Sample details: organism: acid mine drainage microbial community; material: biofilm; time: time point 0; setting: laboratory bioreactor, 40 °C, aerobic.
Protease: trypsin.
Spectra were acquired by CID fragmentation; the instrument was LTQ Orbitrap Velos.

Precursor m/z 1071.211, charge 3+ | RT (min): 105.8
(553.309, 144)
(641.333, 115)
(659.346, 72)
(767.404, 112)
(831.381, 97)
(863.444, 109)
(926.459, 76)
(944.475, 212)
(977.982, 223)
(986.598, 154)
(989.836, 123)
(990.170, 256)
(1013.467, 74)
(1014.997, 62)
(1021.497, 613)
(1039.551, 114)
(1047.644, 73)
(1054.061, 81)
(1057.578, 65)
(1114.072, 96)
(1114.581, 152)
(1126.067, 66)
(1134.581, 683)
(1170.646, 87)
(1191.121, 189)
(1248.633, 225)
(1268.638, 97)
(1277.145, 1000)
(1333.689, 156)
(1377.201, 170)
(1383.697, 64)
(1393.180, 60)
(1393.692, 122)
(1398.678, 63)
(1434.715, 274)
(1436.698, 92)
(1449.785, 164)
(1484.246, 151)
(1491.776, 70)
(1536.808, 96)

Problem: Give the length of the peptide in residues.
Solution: The peptide has 30 residues.

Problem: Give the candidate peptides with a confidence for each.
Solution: MLVDSIGDIIISNDGATILKEMDVDHPTAK
Estimated confidence: very strong
Runners-up: none found

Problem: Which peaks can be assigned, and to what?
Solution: {"y5": 553.309, "b6-H2O": 641.333, "b6": 659.346, "y7": 767.404, "b8": 831.381, "y16++": 863.444, "b9-H2O": 926.459, "b9": 944.475, "y18++": 977.982, "y28+++": 989.836, "y28+++ isotope": 990.170, "y9": 1013.467, "y19++": 1021.497, "b10-H2O": 1039.551, "y21-NH3++": 1126.067, "y21++": 1134.581, "b11": 1170.646, "y22++": 1191.121, "y23++": 1248.633, "y24-NH3++": 1268.638, "y24++": 1277.145, "y25++": 1333.689, "y26++": 1377.201, "y12": 1383.697, "b26++": 1398.678, "y27++": 1434.715, "y28++": 1484.246}